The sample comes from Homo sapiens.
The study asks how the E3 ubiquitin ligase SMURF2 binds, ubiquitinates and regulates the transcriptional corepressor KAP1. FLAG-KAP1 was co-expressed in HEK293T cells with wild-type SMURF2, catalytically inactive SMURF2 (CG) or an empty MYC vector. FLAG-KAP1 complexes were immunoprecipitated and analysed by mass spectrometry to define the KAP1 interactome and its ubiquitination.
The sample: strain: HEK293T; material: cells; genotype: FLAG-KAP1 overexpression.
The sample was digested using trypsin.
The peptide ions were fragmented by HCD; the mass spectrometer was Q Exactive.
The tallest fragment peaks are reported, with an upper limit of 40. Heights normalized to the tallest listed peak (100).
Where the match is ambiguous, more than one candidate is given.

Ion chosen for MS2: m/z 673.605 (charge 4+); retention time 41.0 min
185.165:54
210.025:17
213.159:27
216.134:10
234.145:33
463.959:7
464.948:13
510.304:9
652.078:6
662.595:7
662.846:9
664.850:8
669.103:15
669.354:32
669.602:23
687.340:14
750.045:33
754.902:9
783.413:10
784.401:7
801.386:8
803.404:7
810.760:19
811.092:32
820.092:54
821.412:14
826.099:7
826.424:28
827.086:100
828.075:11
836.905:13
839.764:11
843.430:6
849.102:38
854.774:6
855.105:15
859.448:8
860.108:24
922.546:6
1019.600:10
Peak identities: none
Candidate sequences: no confident match
Precursor neutral mass: 2690.391 Da